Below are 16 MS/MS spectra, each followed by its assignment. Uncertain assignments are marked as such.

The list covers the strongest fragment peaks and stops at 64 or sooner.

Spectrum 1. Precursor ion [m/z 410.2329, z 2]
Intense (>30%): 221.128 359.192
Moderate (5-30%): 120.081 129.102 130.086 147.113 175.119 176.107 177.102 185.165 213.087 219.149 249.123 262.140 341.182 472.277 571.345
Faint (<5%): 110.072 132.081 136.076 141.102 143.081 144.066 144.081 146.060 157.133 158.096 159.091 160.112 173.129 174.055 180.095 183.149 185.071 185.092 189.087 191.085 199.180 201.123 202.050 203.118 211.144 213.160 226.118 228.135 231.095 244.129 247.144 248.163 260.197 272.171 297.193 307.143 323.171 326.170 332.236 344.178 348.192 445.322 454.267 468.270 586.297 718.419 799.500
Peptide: TFVLPDK
Conf.: high, 95%
Close rivals: nothing close
Fragment annotation: a2 (221.128), y3 (359.192), imm F (120.081), y1 (147.113), b2 (249.123), y4 (472.277), y2 (262.140), y1-H2O (129.102), y1-NH3 (130.086), internal PD (213.087), y5 (571.345), y3-H2O (341.182), internal VL-CO (185.165), internal FV-CO (219.149), internal VL (213.160), internal FV (247.144), internal PD-CO (185.092), y2-H2O (244.129), y4-H2O (454.267), y6 (718.419), internal LP-CO (183.149), internal LPD (326.170), internal LP (211.144), b3 (348.192)

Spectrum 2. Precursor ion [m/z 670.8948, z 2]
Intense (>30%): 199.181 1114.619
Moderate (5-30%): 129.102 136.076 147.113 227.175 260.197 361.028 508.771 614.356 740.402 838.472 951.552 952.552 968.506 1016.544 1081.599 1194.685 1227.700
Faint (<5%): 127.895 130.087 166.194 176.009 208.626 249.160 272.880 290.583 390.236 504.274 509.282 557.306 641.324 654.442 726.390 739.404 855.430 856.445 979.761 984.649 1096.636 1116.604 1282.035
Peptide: IIFPIPDSPTLK
Conf.: very low, 30%
Close rivals: other (moderate, 70%)
Fragment annotation: y10 (1114.619), a2 (199.181), b2 (227.175), b10 (1081.599), y1 (147.113), y2 (260.197), y11 (1227.700), y11(2+) (614.356), b11 (1194.685), y1-H2O (129.102), y1-NH3 (130.087), y7-H2O (739.404)

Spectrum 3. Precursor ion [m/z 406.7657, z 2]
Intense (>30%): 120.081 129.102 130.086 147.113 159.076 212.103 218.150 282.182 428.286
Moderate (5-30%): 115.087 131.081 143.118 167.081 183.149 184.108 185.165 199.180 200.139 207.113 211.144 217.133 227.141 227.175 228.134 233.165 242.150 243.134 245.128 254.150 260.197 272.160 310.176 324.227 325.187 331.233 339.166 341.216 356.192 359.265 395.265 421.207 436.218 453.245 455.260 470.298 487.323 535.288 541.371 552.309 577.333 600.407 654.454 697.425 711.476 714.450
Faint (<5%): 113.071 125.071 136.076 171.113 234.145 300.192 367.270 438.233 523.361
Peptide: TGLLPLAK
Conf.: very high, 98%
Close rivals: nothing close
Fragment annotation: y4 (428.286), y1 (147.113), y1-H2O (129.102), y2 (218.150), y1-NH3 (130.086), internal PLA (282.182), b2 (159.076), y5 (541.371), a2 (131.081), b3 (272.160), y2-H2O (200.139), y7 (711.476), y3 (331.233), y6 (654.454), internal LPLA (395.265), internal LLP (324.227), b3-H2O (254.150)

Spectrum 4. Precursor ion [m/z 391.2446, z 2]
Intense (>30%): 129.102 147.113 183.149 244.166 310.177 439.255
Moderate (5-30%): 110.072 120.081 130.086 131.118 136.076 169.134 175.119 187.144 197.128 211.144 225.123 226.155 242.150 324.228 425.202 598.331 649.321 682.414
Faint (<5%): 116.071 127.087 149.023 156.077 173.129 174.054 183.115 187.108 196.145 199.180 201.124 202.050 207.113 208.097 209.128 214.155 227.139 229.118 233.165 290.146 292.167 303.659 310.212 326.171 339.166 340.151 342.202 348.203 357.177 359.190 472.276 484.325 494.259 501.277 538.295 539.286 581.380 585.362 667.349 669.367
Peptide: VPIIDPK
Conf.: high, 90%
Close rivals: nothing close
Fragment annotation: y2 (244.166), y1-H2O (129.102), internal PIID (439.255), y1 (147.113), y2-H2O (226.155), b2 (197.128), y1-NH3 (130.086), a2 (169.134), internal PII (324.228), y6 (682.414), b3 (310.212), y5 (585.362), internal IID (342.202), internal IDP (326.171), y4 (472.276), y3 (359.190), y2-NH3 (227.139)

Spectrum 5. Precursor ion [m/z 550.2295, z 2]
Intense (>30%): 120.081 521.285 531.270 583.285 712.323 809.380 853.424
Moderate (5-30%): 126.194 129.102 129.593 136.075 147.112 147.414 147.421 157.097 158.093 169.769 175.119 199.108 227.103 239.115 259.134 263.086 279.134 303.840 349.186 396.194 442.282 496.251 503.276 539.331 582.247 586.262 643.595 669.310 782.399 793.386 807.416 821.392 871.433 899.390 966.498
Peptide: no peptide assigned

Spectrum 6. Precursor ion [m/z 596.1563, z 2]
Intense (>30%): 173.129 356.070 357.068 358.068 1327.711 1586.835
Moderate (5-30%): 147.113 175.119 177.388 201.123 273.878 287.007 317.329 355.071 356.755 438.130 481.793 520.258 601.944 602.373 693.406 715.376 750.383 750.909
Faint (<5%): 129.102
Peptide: none found

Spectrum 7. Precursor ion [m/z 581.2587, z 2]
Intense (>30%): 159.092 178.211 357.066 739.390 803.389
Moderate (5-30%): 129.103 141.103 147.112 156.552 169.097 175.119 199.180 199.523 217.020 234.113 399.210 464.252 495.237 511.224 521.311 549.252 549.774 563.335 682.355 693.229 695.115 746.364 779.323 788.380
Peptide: unidentified

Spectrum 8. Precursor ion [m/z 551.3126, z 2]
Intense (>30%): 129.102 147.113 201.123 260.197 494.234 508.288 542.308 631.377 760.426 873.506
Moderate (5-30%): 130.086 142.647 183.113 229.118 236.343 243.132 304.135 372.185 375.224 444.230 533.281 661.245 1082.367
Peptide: no confident match

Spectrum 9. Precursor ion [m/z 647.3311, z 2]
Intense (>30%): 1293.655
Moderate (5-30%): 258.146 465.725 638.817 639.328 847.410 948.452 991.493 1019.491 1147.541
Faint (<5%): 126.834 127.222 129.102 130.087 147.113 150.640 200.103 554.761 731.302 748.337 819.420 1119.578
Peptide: RFNNESVTAQK
Conf.: high, 95%
Close rivals: nothing close
Fragment annotation: precursor (1293.655), b9 (1019.491), b10 (1147.541), a9 (991.493), y2-NH3 (258.146), b7 (847.410), b8-H2O(2+) (465.725), precursor-NH3(2+) (638.817), b8 (948.452), b6 (748.337), y1-H2O (129.102), y1 (147.113), internal AQ (200.103), y1-NH3 (130.087)

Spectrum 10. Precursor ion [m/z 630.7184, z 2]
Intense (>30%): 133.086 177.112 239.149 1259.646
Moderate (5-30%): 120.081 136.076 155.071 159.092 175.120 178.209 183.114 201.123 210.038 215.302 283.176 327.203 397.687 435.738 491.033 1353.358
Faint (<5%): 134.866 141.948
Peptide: no peptide assigned

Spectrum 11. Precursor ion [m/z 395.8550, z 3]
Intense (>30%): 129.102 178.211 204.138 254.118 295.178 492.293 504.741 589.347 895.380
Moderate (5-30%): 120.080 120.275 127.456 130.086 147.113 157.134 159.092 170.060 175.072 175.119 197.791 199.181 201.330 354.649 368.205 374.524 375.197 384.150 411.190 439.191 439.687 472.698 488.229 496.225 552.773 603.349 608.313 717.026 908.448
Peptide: not identified

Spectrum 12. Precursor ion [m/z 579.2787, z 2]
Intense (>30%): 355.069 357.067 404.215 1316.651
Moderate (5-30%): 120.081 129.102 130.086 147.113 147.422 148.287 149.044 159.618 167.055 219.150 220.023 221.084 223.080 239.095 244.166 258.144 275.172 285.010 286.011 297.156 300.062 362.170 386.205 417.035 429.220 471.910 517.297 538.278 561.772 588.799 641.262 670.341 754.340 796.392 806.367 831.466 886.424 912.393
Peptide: not identified

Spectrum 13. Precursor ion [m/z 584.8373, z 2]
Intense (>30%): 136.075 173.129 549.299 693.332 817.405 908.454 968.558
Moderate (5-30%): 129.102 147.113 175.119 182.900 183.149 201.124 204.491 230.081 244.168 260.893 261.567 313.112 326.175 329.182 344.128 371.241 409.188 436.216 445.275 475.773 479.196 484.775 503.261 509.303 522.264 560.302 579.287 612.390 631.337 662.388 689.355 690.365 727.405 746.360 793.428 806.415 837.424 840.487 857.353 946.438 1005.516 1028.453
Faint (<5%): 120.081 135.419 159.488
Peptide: not identified

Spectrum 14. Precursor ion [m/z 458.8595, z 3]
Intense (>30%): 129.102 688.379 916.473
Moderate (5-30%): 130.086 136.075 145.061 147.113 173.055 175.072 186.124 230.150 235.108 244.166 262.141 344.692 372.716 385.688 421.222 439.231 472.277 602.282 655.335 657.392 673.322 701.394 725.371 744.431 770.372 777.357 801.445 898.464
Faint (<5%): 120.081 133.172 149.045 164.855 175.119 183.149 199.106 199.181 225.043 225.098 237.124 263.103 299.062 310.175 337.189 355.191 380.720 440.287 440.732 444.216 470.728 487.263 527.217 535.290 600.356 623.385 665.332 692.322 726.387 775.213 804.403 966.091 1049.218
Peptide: no reliable match

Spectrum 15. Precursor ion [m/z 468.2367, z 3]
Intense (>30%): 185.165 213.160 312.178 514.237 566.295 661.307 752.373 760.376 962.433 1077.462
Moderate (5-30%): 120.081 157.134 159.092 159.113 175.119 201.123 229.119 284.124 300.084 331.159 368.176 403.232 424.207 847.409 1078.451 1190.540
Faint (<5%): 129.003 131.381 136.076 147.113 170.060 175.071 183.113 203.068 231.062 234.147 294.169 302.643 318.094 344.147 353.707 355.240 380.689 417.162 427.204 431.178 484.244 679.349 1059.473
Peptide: unidentified

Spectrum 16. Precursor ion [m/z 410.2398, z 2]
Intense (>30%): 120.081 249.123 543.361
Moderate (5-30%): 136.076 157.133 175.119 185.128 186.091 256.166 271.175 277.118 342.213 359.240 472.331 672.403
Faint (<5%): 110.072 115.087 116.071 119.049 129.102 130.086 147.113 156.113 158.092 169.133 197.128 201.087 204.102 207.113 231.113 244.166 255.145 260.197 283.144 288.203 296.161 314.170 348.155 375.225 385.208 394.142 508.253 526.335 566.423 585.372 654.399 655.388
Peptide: FEAILAR
Conf.: moderate, 70%
Close rivals: other (very low, 30%)
Fragment annotation: imm F (120.081), y5 (543.361), a2 (249.123), y1 (175.119), y6 (672.403), b2 (277.118), y3 (359.240), internal AI (185.128), internal AI-CO (157.133), y3-NH3 (342.213), y1-NH3 (158.092), y6-H2O (654.399), b3 (348.155), y5-NH3 (526.335), internal EAI-H2O (296.161), internal EA (201.087), internal EAI (314.170)

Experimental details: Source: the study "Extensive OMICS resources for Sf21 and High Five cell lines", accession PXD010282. Species listed for the study: Spodoptera frugiperda and Trichoplusia ni. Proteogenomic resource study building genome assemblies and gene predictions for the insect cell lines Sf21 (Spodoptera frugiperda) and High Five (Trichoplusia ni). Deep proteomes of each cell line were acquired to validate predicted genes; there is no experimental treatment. Protease for the digest: trypsin. Fragments with a clear isotope pattern were recalculated as singly charged ions.